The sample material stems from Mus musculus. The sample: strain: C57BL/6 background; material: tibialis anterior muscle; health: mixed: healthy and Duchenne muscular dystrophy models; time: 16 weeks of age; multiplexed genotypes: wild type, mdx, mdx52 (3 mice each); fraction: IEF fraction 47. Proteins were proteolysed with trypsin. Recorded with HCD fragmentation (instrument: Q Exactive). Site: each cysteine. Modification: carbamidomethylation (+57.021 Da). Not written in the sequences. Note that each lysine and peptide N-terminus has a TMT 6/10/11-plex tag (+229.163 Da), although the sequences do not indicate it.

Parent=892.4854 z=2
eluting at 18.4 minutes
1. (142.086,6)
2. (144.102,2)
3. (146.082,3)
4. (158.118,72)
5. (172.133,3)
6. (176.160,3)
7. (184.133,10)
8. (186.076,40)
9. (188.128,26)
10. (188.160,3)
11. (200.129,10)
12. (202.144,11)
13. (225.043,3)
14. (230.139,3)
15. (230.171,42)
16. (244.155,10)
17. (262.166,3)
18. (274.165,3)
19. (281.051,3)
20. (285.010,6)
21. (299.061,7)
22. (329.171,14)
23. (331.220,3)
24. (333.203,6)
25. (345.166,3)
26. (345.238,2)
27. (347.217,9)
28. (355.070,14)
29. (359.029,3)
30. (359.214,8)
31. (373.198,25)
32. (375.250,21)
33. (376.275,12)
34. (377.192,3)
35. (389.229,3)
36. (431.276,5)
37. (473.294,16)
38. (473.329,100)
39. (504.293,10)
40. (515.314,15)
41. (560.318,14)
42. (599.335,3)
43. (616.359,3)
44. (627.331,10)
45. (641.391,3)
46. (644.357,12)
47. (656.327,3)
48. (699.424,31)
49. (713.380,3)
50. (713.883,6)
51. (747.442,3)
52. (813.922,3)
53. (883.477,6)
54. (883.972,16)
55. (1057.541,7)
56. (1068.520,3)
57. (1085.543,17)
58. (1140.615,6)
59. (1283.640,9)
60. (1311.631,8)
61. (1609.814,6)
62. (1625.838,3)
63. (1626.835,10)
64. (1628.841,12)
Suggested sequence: EREPGSAEPEPK
ID confidence: 0.98
Alternative assignments: nothing close
Mods: only the fixed ones; Elemental formula: C71[13C]8H128N18[15N]2O26; Calculated mass: 1782.9518 Da; Precursor error: +2.5 ppm; Intensity explained: 43%; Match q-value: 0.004; Observed mass: 1782.956 Da; Order not fixed by the main ion series: P4-E8, P9-E10
Ions assigned:
230.171	whole tag
331.220	a1
359.214	b1
376.275	y1
473.329	y2
515.314	b2
616.359	a3
627.331	b3-NH3
644.357	b3
656.327	b10²⁺
699.424	y4
713.380	y11²⁺
883.477	p-H2O²⁺
883.972	p-NH3²⁺
1057.541	a8
1068.520	b8-NH3
1085.543	b8
1140.615	y9
1283.640	a10
1311.631	b10